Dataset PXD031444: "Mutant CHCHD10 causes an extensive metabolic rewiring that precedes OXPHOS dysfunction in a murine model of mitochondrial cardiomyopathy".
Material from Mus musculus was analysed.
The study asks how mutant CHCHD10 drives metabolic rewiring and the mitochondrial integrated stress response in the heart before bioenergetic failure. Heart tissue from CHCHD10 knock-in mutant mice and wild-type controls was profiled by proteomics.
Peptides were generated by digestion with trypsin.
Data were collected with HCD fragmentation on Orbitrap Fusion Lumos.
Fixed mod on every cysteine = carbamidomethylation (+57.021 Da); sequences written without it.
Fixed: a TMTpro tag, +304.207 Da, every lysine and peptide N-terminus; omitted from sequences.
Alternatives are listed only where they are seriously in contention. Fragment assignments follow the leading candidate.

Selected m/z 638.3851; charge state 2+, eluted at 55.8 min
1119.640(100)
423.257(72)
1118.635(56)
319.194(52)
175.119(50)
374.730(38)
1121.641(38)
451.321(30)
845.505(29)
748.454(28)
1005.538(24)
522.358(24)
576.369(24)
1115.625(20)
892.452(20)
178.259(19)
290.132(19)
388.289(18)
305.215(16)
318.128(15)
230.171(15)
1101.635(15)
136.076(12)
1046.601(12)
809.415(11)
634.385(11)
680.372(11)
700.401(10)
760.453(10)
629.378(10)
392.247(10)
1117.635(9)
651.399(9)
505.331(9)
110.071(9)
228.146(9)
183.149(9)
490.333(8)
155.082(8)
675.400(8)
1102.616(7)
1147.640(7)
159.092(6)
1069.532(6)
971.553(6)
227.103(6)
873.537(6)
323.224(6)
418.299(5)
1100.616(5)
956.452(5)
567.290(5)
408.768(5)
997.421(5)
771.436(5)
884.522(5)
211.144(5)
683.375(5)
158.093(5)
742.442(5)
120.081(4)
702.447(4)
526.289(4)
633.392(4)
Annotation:
| m/z | ion |
|---|---|
| 175.119 | y1 |
| 700.401 | y6 |
| 771.436 | y7 |
| 884.522 | y8 |
| 392.247 | b1 |
| 505.331 | b2 |
| 576.369 | b3 |
| 760.453 | b5 |
| 873.537 | b6 |
| 158.093 | y1-NH3 |
| 683.375 | y6-NH3 |
| 742.442 | b5-H2O |
| 629.378 | p-H2O²⁺ |
| 305.215 | tag ion |
Sequence: SLAPSILDR [0.99]
Theoretical neutral mass: 1274.7519 Da; Bond coverage: 6 of 8; Precursor neutral mass: 1274.756 Da